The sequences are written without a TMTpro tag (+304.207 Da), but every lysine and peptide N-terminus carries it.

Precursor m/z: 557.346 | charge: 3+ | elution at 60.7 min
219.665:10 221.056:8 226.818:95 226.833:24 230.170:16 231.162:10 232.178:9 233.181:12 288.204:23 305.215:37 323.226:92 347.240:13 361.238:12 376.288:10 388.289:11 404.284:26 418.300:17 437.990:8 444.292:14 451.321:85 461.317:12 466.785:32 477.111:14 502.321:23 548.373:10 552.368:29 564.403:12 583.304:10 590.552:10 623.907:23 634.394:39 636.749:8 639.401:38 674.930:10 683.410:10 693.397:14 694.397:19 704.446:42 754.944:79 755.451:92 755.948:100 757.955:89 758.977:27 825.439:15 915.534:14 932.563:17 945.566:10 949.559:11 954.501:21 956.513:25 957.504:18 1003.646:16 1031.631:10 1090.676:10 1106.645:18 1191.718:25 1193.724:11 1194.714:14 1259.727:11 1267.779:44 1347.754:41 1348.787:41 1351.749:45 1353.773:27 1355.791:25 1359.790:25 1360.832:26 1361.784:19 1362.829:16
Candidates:
* RLFPNVSTK (confident, 99%)
Elemental formula: C64[13C]14H130N16[15N]4O19
Share of listed intensity explained: 20%
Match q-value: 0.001
Source protein: Peptidase C1A papain C-terminal domain-containing protein (Bd3247, Q6MIB8)
Protein positions: 275-283
Measured neutral mass: 1669.016 Da
Peak identities: {"b1^2+": 231.162, "intact tag": 305.215, "b3^2+": 361.238, "y1": 451.321, "b1": 461.317, "b5^2+": 466.785, "y2": 552.368, "y3": 639.401, "b3-NH3": 704.446, "b5-NH3": 915.534, "b5": 932.563, "y6": 949.559, "b6": 1031.631, "y8-H2O": 1191.718}

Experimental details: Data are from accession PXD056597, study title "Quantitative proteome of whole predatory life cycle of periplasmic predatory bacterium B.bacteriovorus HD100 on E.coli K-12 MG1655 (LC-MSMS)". Material from Bdellovibrio bacteriovorus HD100 was analysed. Sample conditions: strain: HD100 and K-12 MG1655; material: cell pellet; genotype: wild type; medium: Ca/HEPES buffer. Digestion protease: trypsin. The mass spectrometer was Orbitrap Fusion Lumos.